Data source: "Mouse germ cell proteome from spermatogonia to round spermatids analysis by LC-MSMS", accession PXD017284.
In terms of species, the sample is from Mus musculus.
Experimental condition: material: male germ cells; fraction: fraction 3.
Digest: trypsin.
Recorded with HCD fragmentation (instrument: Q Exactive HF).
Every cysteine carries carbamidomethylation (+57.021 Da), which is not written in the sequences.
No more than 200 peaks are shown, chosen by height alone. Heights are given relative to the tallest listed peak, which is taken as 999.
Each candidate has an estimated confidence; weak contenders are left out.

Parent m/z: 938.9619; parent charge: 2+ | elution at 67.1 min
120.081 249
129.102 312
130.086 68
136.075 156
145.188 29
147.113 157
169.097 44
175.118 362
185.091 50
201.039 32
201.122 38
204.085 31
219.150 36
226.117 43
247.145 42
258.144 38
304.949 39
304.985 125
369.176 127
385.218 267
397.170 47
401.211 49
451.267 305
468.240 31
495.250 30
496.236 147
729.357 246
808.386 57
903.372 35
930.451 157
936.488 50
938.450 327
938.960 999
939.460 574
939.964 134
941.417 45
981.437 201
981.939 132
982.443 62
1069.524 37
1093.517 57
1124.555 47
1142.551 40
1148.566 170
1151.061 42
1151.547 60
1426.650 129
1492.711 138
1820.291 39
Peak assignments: {"175.12": "y1", "451.27": "y3", "729.36": "y5", "941.42": "y7", "1069.52": "y8", "1492.71": "y11", "385.22": "b3", "808.39": "b6", "936.49": "b7", "1148.57": "b9", "1426.65": "b11", "930.45": "precursor-NH3^2+", "938.96": "precursor^2+", "258.14": "internal EK", "120.08": "immonium F", "136.08": "immonium Y", "939.46": "precursor^2+ isotope", "939.96": "precursor^2+ 2nd isotope"}
Match: RLDFFEKPDYDYLR
Probability correct: 90%
Formula: C88H125N21O25 | Monoisotopic mass: 1875.9155 Da | Precursor error: -3.4 ppm | Measured neutral mass: 1875.909 Da